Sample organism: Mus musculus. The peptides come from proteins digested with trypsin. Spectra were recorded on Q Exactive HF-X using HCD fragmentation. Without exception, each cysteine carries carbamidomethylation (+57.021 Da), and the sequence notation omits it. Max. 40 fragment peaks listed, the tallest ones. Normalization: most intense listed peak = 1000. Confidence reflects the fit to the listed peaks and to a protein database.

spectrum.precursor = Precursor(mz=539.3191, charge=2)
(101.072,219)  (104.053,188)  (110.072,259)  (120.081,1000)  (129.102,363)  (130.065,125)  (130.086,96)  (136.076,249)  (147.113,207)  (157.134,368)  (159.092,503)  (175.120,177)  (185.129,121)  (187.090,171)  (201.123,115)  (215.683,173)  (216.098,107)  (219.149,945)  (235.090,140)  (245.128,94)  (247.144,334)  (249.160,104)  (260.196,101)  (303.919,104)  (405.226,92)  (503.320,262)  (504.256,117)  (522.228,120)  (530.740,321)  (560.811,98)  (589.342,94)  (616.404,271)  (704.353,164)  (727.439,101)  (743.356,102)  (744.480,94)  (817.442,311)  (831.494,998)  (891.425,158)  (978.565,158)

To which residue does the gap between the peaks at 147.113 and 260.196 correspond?
The step is 113.083; leucine or isoleucine (L/I) has residue mass 113.084 and matches it.

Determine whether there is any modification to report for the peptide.
No, none.

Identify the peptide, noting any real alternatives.
VFSQLGSVLK
Chance of being right: 99%

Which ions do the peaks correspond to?
Q immonium at 101.07 | F immonium at 120.08 | y1-H2O at 129.10 | y1-NH3 at 130.09 | y1 at 147.11 | internal SQ at 216.10 | a2 at 219.15 | b2 at 247.14 | y2 at 260.20 | y5 at 503.32 | y6 at 616.40 | y7-NH3 at 727.44 | y8 at 831.49 | y9 at 978.57

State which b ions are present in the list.
b2.

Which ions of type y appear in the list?
y1, y2, y5, y6, y8 and y9.

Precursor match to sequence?
That is an error of +0.6 ppm, since the calculated m/z is 539.3188.